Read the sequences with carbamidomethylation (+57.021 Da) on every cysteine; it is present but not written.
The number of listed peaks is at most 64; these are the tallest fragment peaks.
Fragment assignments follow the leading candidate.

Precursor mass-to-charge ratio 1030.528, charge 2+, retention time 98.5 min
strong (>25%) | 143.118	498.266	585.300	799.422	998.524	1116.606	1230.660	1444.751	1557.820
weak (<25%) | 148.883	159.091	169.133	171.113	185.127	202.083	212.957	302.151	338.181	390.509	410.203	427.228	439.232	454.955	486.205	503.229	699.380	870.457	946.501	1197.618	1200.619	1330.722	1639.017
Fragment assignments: 1230.660 is y(11), 1444.751 is y(13), 585.300 is y(5), 143.118 is a(2), 799.422 is y(7), 498.266 is y(4), 1557.820 is y(14), 1116.606 is y(10), 946.501 is y(8), 486.205 is b(5)-NH3, 503.229 is b(5), 202.083 is int SN, 439.232 is int TLSH, 338.181 is int LSH, 171.113 is b(2)
Putative IDs:
* GISNMLDVNGLFTLSHITQ (0.99)
Chemical formula: C90H146N24O29S
Calculated mass: 2059.0408 Da
Matched intensity: 66%
Organism: Homo sapiens
Observed mass: 2059.041 Da
Residues the ladder does not order: G1-I2, S3-M5, D7-V8, G10-L11, T13-L14, H16-Q19

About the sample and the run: Source organism: Homo sapiens. Conditions of this sample: material: lung tissue; clinical group: lung adenocarcinoma tumor; method: nanoLC-MS/MS, Q Exactive Plus, data-dependent, label-free. How were the ions fragmented? By HCD.